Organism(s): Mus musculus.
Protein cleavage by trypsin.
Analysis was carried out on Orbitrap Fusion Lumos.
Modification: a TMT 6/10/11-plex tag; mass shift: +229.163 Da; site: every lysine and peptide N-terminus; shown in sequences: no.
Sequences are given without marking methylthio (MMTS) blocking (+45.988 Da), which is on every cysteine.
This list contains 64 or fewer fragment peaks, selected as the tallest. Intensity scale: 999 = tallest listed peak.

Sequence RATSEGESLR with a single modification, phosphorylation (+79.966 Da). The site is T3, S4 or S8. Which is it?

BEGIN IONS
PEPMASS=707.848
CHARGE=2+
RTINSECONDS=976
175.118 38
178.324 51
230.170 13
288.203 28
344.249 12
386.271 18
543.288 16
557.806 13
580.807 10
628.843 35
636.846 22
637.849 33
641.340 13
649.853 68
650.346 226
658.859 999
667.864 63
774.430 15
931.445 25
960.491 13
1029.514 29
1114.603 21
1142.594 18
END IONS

The peptide is RATSEGES[Phospho]LR, with the modification on S8. The fragment evidence, b5 at 774.430 and b7 at 960.491, agrees with S8 but not with S4. What is seen for b5 at 774.430 and b7 at 960.491 fits S8 and does not fit T3.

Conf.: 0.99
Assignments:
m/z 175.118: y1
m/z 230.170: intact tag
m/z 288.203: y2
m/z 386.271: b1
m/z 543.288: y5-H3PO4
m/z 658.859: p-H3PO4 2+
m/z 774.430: b5
m/z 931.445: y9-H3PO4
m/z 960.491: b7
m/z 1029.514: b8-H3PO4
m/z 1142.594: b9-H3PO4